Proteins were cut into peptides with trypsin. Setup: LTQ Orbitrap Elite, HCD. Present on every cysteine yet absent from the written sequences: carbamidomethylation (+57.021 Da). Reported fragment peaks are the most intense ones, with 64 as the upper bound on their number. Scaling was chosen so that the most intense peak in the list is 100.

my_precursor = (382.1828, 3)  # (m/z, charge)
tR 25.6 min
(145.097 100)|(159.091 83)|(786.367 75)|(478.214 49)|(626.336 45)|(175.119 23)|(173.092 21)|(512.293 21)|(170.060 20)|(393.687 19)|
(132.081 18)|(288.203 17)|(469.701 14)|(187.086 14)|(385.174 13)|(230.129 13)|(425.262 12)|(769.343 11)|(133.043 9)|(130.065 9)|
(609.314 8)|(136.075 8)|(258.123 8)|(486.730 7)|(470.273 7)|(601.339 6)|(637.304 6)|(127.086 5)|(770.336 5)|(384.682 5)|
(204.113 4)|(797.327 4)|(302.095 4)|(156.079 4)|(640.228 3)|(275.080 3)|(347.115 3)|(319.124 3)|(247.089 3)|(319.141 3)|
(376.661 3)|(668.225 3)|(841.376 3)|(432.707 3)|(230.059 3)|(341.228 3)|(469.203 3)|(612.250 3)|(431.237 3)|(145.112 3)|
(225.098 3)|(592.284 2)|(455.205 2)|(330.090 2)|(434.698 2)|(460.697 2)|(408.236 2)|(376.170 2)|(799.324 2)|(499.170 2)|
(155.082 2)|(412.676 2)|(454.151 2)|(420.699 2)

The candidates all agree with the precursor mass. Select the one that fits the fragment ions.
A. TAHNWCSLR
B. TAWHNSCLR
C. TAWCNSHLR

TAWCNSHLR, candidate C. Totals of matched b and y ions: 4 for A, 6 for B and 9 for C.

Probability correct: 0.99
Identified fragments:
- 133.043: C(cam) immonium
- 145.097: a2
- 155.082: b2-H2O
- 159.091: W immonium
- 173.092: b2
- 175.119: y1
- 225.098: int(SH)
- 230.129: int(AW-CO)
- 258.123: int(AW)
- 275.080: int(CN)
- 288.203: y2
- 319.124: int(WC-CO)
- 347.115: int(WC)
- 384.682: y6-H2O++
- 385.174: y6-NH3++
- 393.687: y6++
- 408.236: y3-NH3
- 425.262: y3
- 478.214: y7-NH3++
- 486.730: y7++
- 499.170: int(CNSH)
- 512.293: y4
- 609.314: y5-NH3
- 626.336: y5
- 769.343: y6-NH3
- 786.367: y6